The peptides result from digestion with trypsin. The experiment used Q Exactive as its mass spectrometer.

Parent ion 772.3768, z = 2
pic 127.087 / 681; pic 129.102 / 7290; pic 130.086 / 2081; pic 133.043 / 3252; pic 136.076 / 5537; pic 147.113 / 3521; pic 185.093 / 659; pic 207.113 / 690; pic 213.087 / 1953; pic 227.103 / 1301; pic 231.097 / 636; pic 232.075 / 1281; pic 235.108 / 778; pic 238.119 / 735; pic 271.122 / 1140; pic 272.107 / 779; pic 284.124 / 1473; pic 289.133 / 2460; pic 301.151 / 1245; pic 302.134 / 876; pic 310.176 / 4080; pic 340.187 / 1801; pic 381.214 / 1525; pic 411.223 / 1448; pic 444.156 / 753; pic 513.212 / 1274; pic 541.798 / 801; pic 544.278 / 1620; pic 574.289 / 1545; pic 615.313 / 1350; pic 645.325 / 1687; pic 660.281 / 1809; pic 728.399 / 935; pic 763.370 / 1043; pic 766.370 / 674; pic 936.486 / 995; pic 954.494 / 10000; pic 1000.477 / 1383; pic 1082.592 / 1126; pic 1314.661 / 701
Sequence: ETAC(+57.02)KPEIAYAYK
Chance of being right: 0.99
Alternatives: none in contention
Chemical formula: C69H106N16O22S
Calculated monoisotopic mass: 1542.7388 Da
Precursor mass error: +0.1 ppm
Intensity explained: 87%
Bonds covered: 10 of 12
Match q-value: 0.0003
Measured neutral mass: 1542.739 Da
Fragment assignments: y1-H2O (129.102) | y1-NH3 (130.086) | C(cam) immonium (133.043) | Y immonium (136.076) | y1 (147.113) | AY-CO internal (207.113) | b2-H2O (213.087) | PE internal (227.103) | b2 (231.097) | AC(+57.02) internal (232.075) | AY internal (235.108) | b3-H2O (284.124) | C(+57.02)K internal (289.133) | b3 (302.134) | y2 (310.176) | PEI internal (340.187) | y3 (381.214) | PEIA internal (411.223) | b4-H2O (444.156) | y9++ (541.798) | y4 (544.278) | PEIAY internal (574.289) | y5 (615.313) | PEIAYA internal (645.325) | y6 (728.399) | precursor-H2O++ (763.370) | y8-H2O (936.486) | y8 (954.494) | b9 (1000.477) | y9 (1082.592)